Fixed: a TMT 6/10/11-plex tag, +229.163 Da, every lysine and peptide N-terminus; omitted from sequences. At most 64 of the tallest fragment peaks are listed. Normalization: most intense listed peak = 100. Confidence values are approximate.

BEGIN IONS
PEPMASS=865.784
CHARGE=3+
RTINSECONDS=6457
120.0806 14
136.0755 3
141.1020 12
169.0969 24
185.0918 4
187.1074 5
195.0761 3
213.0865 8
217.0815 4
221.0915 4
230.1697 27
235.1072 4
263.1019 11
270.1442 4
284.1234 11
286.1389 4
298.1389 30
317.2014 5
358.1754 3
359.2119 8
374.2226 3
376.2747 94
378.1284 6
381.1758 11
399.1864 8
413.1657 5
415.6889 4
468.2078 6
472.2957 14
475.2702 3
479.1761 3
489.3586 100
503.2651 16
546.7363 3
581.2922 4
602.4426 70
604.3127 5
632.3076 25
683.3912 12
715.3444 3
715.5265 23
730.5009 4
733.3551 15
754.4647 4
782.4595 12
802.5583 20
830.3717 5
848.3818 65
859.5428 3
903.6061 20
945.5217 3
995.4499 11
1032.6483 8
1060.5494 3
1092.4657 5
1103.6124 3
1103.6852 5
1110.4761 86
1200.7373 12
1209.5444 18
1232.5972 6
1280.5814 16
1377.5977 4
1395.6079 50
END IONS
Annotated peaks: 376.2747 -> y1 +K, 489.3586 -> y2 +I, 602.4426 -> y3 +L, 715.5265 -> y4 +L, 802.5583 -> y5 +S, 903.6061 -> y6 +T, 1032.6483 -> y7 +E, 1103.6852 -> y8 +A, 1200.7373 -> y9 +P, 317.2014 -> b1 +S, 374.2226 -> b2 +G, 503.2651 -> b3 +E, 632.3076 -> b4 +E, 733.3551 -> b5 +T, 848.3818 -> b6 +D, 995.4499 -> b7 +F, 1110.4761 -> b8 +D, 1209.5444 -> b9 +V, 1280.5814 -> b10 +A, 1395.6079 -> b11 +D, 715.3444 -> b5-H2O, 830.3717 -> b6-H2O, 1092.4657 -> b8-H2O, 1377.5977 -> b11-H2O, 475.2702 -> a3, 604.3127 -> a4, 141.1020 -> int PA-CO, 169.0969 -> int PA, 185.0918 -> int DP-CO, 213.0865 -> int DP, 217.0815 -> int TD, 235.1072 -> int DF-CO, 263.1019 -> int DF, 284.1234 -> int ADP, 286.1389 -> int DVA, 298.1389 -> int PAE, 378.1284 -> int DFD, 399.1864 -> int PAET, 413.1657 -> int DPAE, 479.1761 -> int TDFD, 120.0806 -> imm F, 230.1697 -> tag ion
Candidates:
  SGEETDFDVADPAETSLLIK - near certain
Backbone bonds with an ion: 19 of 19; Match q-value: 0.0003; Protein: DEAD-box helicase Dbp80 (Dbp80, O61305)
Probable second peptide in the scan: EIPNVYDGDLM(ox)DEEQILK/3 at m/z 865.78, with 472.2957 -> b2, 683.3912 -> b4, 730.5009 -> y4, 782.4595 -> b5, 859.5428 -> y5, 945.5217 -> b6, 1060.5494 -> b7, 1103.6124 -> y7, 1232.5972 -> b9

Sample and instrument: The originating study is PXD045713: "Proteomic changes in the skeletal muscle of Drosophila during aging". Sample: Drosophila melanogaster. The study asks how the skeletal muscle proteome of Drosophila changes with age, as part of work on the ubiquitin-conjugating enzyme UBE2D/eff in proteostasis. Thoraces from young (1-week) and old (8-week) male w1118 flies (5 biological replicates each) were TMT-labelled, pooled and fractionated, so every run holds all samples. Sample conditions: run type: fraction series; strain: w1118; material: thorax (skeletal muscle), male; mixed conditions: age 1 week and 8 weeks; fraction: 4. Proteins were digested with trypsin. Mass spectrometer Orbitrap Fusion, fragmentation HCD.